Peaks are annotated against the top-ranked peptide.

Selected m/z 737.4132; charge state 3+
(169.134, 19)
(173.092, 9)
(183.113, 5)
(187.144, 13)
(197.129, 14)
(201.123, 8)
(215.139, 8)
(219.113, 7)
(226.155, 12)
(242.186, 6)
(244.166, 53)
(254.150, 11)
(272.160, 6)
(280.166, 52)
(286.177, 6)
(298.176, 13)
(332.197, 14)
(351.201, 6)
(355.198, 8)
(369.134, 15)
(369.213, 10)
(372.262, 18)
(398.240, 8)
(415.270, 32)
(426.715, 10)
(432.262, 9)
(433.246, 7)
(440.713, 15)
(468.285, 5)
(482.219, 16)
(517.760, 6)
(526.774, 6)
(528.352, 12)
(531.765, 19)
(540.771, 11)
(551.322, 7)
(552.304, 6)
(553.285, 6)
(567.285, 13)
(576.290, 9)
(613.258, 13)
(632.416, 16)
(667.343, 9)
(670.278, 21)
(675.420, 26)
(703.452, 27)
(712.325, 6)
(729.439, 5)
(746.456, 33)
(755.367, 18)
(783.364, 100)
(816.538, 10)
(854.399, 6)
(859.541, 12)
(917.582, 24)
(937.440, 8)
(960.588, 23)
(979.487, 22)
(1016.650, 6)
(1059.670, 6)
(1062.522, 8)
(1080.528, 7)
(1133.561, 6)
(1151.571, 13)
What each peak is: 244.17 = y2, 415.27 = y3, 528.35 = y4, 675.42 = y5, 746.46 = y6, 859.54 = y7, 960.59 = y8, 369.13 = b3, 482.22 = b4, 613.26 = b5, 670.28 = b6, 783.36 = b7, 440.71 = b8++, 979.49 = b9, 1080.53 = b10, 540.77 = b10++, 1151.57 = b11, 576.29 = b11++, 226.16 = y2-H2O, 398.24 = y3-NH3, 1062.52 = b10-H2O, 531.77 = b10-H2O++, 1133.56 = b11-H2O, 567.29 = b11-H2O++, 667.34 = b13-H2O++, 755.37 = a7, 169.13 = internal PV-CO, 173.09 = internal TA, 183.11 = internal VT-H2O, 187.14 = internal TL-CO, 197.13 = internal PV, 201.12 = internal VT, 215.14 = internal TL, 219.11 = internal AF, 254.15 = internal VTA-H2O, 272.16 = internal VTA, 280.17 = internal PVT-H2O, 286.18 = internal TLA, 298.18 = internal PVT, 332.20 = internal LAF, 369.21 = internal PVTA, 432.26 = internal FLK(carb), 433.25 = internal TLAF, 468.29 = internal PVTAV
Rank 1: AC(cam)HLMGLPVTAVTLAFLK(carb)PK
Assignment confidence: good, 90%
Modifications: carbamidomethylation on C2 and carbamylation on K18
Chemical formula: C101H168N26O25S2
Error: +2.8 ppm
Matched intensity: 79%
Protein's organism: Dreissena polymorpha
Precursor neutral mass: 2209.218 Da

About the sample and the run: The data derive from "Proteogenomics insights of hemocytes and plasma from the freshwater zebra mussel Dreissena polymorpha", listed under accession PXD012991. The sample was obtained from Dreissena polymorpha. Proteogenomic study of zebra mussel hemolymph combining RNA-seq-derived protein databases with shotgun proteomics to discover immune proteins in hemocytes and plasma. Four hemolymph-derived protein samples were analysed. Proteolysis: trypsin. The data come from Q Exactive.